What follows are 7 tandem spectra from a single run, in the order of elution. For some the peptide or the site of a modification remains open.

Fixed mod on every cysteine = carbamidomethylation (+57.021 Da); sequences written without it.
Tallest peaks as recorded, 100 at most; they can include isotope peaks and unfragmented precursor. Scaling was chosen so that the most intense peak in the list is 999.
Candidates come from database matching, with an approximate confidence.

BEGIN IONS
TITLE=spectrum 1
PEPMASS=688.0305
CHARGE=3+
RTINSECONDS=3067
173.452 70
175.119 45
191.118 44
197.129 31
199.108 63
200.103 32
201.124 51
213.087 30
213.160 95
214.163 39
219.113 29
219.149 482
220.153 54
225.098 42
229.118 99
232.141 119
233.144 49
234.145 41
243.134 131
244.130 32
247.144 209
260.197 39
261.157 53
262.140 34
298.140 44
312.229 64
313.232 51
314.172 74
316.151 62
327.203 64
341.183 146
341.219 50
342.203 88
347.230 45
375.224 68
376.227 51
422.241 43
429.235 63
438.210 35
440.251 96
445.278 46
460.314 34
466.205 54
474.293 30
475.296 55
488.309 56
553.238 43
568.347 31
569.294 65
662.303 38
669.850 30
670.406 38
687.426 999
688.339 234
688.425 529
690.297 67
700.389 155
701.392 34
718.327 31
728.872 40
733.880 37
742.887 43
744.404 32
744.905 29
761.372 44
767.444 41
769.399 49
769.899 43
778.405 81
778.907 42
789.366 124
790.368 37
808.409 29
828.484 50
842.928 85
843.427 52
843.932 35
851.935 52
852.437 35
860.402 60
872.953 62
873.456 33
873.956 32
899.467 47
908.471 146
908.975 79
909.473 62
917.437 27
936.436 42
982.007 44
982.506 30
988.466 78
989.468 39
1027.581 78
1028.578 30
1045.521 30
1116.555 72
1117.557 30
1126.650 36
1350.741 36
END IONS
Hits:
1. VFAGAEHSHVAQKPN(deam)KVEL 98%
Chemical formula: C92H144N26O28
Precursor error: +2.6 ppm
Backbone bonds with an ion: 11 of 18
Protein: Large ribosomal subunit protein uL13 (rplM, D5R9X0)
Order taken from the database: G4-E6, S8-H9, A11-Q12, P14-N15, V17-L19
Labelled peaks:
internal-AGA	200.103
a2	219.149
a2 13C	220.153
y2-H2O	243.134
b2	247.144
internal-KPN(deam)	341.183
y3-H2O	342.203
internal-PN(deam)KV	440.251
y4	488.309
internal-PN(deam)KVE	569.294
y6	700.389
y6 13C	701.392
y13(2+)	744.404
y13(2+) 13C	744.905
y7	828.484
b16-H2O(2+)	842.928
b16-H2O(2+) 13C	843.427
b16-H2O(2+) 13C2	843.932
b16(2+)	851.935
b16(2+) 13C	852.437
y16(2+)	872.953
y16(2+) 13C	873.456
y16(2+) 13C2	873.956
y17-H2O(2+)	899.467
y17(2+)	908.471
y17(2+) 13C	908.975
y17(2+) 13C2	909.473
b9	936.436
y18(2+)	982.007
y18(2+) 13C	982.506
y9	1027.581
y9 13C	1028.578
y10	1126.650
y12	1350.741

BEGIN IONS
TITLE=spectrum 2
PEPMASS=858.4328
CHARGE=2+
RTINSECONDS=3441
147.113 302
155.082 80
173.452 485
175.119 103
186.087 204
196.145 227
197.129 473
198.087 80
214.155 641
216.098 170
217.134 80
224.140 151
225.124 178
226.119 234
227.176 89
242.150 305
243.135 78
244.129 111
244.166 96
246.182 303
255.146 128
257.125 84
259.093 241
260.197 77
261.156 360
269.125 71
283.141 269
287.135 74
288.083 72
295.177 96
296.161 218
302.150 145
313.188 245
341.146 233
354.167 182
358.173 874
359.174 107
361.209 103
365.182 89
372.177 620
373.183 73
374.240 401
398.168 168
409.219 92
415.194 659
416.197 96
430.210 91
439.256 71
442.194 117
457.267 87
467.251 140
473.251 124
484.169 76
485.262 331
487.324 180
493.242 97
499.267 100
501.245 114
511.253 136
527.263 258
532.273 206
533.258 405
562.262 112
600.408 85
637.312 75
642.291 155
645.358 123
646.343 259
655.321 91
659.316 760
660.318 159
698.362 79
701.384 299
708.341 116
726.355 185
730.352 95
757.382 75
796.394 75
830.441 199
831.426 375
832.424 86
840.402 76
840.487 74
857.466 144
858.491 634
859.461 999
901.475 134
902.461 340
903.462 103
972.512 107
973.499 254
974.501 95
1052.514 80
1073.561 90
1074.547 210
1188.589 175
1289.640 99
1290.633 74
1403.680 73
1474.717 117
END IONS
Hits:
1. QLANTNTAAGQIGN(deam)DVK 95%
Chemical formula: C70H118N22O28
Precursor error: +1.4 ppm
Backbone bonds with an ion: 13 of 16
Protein: Lipoprotein (HMPREF0397_0888, D5RCF3)
Order taken from the database: Q1-L2, G10-Q11, G13-N14
Labelled peaks:
y1	147.113
a2	214.155
b2-H2O	224.140
b2-NH3	225.124
internal-TAA-H2O	226.119
b2	242.150
internal-TAA	244.129
y2	246.182
internal-AGQ	257.125
internal-ANT-H2O	269.125
internal-ANT	287.135
internal-GN(deam)D	288.083
b3-H2O	295.177
b3-NH3	296.161
b3	313.188
internal-NTAA	358.173
internal-NTAA 13C	359.174
y3	361.209
b4-H2O	409.219
b5-NH3	511.253
y5	533.258
y6	646.343
y7-NH3	757.382
b8-H2O	796.394
y8	831.426
y8 13C	832.424
y9	902.461
y9 13C	903.462
y10	973.499
y10 13C	974.501
b11-H2O	1052.514
y11	1074.547
y12	1188.589
y13	1289.640
y13 13C	1290.633
y14	1403.680
y15	1474.717

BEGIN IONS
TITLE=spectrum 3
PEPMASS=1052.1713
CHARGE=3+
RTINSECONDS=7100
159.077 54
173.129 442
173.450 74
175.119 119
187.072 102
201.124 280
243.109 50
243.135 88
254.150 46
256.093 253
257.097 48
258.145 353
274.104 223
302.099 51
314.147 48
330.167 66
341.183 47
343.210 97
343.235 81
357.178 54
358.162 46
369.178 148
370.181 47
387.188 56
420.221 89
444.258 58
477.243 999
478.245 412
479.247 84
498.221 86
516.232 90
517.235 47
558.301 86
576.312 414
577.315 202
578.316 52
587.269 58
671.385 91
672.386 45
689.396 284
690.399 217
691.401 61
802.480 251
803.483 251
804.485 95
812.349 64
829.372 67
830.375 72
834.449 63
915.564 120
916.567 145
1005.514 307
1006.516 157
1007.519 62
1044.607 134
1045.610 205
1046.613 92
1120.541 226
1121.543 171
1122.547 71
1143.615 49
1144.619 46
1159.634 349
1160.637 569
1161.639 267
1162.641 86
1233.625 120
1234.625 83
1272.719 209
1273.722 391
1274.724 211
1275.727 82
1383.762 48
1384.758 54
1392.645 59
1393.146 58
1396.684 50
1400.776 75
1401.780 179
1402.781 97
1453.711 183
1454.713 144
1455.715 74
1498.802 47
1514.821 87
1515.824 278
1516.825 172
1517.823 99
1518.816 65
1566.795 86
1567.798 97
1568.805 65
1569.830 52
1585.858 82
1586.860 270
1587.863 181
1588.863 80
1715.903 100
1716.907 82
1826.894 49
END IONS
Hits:
1. SLGIN(deam)GEYEGIGHCVLGYIDGNYLNTPAR picked at isotope +1 85%
Chemical formula: C138H209N37O46S
Backbone bonds with an ion: 14 of 28
Protein: Nitroreductase family protein (HMPREF0397_0536, D5RBF1)
Order taken from the database: S1-L2, I4-V15, G21-N22, P27-A28
Labelled peaks:
a2	173.129
y1	175.119
b2	201.124
b3	258.145
internal-N(deam)GE	302.099
y3	343.210
internal-EGIG	357.178
y4	444.258
y5	558.301
y6	671.385
y6 13C	672.386
y7	834.449
y9	1005.514
y9 13C	1006.516
y9 13C2	1007.519
y10	1120.541
y10 13C	1121.543
y10 13C2	1122.547
y11	1233.625
y11 13C	1234.625
y12	1396.684
y13	1453.711
y13 13C	1454.713
y13 13C2	1455.715
y14	1566.795
y14 13C	1567.798
y14 13C2	1568.805

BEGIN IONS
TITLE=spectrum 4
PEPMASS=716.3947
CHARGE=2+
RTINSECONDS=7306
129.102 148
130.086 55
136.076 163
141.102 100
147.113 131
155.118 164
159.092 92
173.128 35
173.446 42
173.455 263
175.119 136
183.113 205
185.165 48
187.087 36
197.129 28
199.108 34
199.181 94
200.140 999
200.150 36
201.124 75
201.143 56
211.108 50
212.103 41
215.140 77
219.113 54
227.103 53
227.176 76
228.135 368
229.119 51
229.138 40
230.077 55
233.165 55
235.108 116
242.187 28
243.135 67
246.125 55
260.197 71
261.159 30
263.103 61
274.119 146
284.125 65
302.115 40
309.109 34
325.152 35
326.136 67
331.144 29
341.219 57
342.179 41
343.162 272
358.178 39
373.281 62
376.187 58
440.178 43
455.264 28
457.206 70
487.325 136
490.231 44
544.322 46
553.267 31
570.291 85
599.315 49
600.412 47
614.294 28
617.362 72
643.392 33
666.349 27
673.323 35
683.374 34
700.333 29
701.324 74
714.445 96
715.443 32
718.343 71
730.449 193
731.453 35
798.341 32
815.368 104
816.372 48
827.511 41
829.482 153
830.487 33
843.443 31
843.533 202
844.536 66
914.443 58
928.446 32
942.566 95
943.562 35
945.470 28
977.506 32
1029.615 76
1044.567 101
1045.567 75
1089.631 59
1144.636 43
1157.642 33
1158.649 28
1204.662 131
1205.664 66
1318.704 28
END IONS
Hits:
1. NIDFLN(deam)NLNILK 95%
Chemical formula: C65H106N16O20
Precursor error: -1.5 ppm
Backbone bonds with an ion: 10 of 11
Protein: Oxidoreductase, aldo/keto reductase family protein (HMPREF0397_1947, D5RFG2)
Order taken from the database: N1-I2
Labelled peaks:
y1-H2O	129.102
y1-NH3	130.086
y1	147.113
internal-IL-CO	199.181
a2	200.140
internal-ID-CO	201.124
a2 13C	201.143
b2-NH3	211.108
internal-IL	227.176
b2	228.135
internal-ID	229.119
b2 13C	229.138
internal-N(deam)N	230.077
internal-FL-CO	233.165
internal-DF-CO	235.108
y2-H2O	242.187
y2	260.197
internal-FL	261.159
internal-DF	263.103
b3-H2O	325.152
b3-NH3	326.136
internal-LNI	341.219
internal-NLN	342.179
b3	343.162
y3	373.281
internal-IDF	376.187
internal-NLNI	455.264
internal-N(deam)NLN	457.206
y4	487.325
b4	490.231
y5	600.412
b6-H2O	700.333
b6	718.343
y7	829.482
y7 13C	830.487
b8-NH3	928.446
y8	942.566
y8 13C	943.562
b8	945.470
y9	1089.631
y10	1204.662
y10 13C	1205.664

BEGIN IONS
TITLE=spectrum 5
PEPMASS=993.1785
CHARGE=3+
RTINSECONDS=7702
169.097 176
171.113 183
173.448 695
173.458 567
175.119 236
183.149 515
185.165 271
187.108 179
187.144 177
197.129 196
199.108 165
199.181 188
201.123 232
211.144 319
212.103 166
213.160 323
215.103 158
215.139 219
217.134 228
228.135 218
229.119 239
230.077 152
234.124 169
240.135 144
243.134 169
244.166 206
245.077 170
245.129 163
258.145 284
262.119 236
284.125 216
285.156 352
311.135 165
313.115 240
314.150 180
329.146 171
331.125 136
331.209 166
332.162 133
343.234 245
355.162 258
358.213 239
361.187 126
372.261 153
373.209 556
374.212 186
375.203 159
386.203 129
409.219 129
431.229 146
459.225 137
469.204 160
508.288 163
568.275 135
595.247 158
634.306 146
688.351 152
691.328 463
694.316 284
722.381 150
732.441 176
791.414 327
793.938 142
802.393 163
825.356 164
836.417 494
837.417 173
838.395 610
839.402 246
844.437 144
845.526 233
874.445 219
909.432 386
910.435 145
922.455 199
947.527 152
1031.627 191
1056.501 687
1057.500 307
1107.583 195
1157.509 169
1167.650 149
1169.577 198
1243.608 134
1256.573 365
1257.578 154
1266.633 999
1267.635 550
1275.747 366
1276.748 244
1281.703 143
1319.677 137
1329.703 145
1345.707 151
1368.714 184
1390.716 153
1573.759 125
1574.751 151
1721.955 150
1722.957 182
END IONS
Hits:
1. IGNFMN(deam)GEVHGVPTFTPFSVIFNVKPK 80%
Labelled peaks:
b2	171.113
y2	244.166
b3	285.156
y6-NH3(2+)	358.213
y3	372.261
y6	732.441
y7	845.526
y9	1031.627
b11	1157.509
b12	1256.573
b12 13C	1257.578
y11	1275.747
y11 13C	1276.748
y15	1721.955
y15 13C	1722.957

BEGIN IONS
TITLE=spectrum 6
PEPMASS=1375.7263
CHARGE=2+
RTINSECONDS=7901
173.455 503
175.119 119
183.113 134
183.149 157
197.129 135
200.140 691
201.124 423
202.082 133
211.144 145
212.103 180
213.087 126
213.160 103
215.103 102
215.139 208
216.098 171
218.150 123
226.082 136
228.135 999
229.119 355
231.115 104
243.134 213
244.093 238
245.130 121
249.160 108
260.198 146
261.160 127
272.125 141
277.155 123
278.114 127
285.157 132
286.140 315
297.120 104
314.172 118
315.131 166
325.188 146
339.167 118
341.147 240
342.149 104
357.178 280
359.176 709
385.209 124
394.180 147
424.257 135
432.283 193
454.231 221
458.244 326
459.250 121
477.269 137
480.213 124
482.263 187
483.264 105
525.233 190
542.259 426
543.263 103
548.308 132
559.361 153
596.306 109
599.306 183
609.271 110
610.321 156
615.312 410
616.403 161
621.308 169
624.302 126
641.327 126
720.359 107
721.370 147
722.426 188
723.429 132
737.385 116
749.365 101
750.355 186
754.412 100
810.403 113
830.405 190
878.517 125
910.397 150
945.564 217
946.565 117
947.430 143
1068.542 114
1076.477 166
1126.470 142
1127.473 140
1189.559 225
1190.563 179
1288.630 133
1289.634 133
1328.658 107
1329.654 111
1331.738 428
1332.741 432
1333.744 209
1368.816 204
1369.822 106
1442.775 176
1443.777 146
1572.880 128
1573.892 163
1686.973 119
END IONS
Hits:
1. NIMVYIETTDNSPINVSLEALTLAK picked at isotope +1 80%
Labelled peaks:
a2	200.140
y2-NH3	201.124
y2	218.150
b2	228.135
internal-LEA	314.172
internal-PIN	325.188
b3	359.176
internal-MVY	394.180
internal-PINV	424.257
y4	432.283
b4	458.244
b4 13C	459.250
y6	616.403
b5	621.308
y9	945.564
y9 13C	946.565
y13	1368.816
y13 13C	1369.822

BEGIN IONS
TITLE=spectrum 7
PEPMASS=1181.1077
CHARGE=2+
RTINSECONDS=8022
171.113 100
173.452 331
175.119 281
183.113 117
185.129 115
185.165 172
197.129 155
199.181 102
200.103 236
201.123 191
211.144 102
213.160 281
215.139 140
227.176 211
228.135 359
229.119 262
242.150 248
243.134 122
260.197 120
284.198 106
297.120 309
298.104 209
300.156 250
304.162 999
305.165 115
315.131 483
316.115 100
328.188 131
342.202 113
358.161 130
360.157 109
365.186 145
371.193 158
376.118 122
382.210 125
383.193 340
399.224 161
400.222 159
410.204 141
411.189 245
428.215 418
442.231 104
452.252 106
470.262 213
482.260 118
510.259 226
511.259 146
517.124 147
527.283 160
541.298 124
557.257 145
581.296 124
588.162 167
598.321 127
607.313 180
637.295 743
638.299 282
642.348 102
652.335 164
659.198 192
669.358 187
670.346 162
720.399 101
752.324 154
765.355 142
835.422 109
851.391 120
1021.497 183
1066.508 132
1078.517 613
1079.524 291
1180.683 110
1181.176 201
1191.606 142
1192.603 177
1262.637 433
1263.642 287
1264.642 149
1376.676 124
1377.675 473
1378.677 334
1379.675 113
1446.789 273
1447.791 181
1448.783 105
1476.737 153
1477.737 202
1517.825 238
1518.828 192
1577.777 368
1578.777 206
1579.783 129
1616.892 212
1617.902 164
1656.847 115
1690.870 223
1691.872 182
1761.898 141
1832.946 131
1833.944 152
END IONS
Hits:
1. QADIVAALTVDALGGIVDAFDER picked at isotope +2 99%
Chemical formula: C103H167N27O36
Backbone bonds with an ion: 18 of 22
Protein: Histidine ammonia-lyase (hutH, D5RDB9)
Order taken from the database: Q1-A2, G15-I16, A19-D21
Labelled peaks:
internal-VA	171.113
y1	175.119
internal-TV-H2O	183.113
internal-AL	185.129
internal-IV-CO	185.165
internal-LT-H2O	197.129
b2	200.103
internal-TV	201.123
internal-IV	213.160
internal-LT	215.139
internal-LGG	228.135
internal-DI	229.119
internal-VAA	242.150
internal-IVA	284.198
b3-H2O	297.120
b3-NH3	298.104
internal-ADI	300.156
y2	304.162
y2 13C	305.165
b3	315.131
internal-DIV	328.188
internal-ADIV	399.224
a4	400.222
b4-H2O	410.204
b4-NH3	411.189
b4	428.215
b5-NH3	510.259
b5-NH3 13C	511.259
b5	527.283
b6-NH3	581.296
b6	598.321
y5	637.295
y5 13C	638.299
b7-NH3	652.335
b7	669.358
y6	752.324
y7	851.391
y9	1021.497
y10	1078.517
y10 13C	1079.524
y11	1191.606
y11 13C	1192.603
y12	1262.637
y12 13C	1263.642
y12 13C2	1264.642
y13	1377.675
y13 13C	1378.677
y13 13C2	1379.675
y14	1476.737
y14 13C	1477.737
y15	1577.777
y15 13C	1578.777
y15 13C2	1579.783
y16	1690.870
y16 13C	1691.872
y17	1761.898
y18	1832.946
y18 13C	1833.944

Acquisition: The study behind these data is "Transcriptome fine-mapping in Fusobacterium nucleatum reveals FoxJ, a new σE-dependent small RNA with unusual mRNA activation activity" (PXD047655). Sample: Fusobacterium nucleatum subsp. nucleatum ATCC 23726. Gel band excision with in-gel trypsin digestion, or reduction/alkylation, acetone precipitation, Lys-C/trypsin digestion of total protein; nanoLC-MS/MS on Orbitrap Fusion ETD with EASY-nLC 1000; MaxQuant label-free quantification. Conditions of this sample: strain: ATCC 23726; material: cells; genome: NZ_CP028109.1. For digestion, trypsin was used. Precursors were fragmented using HCD; instrument: Orbitrap Fusion.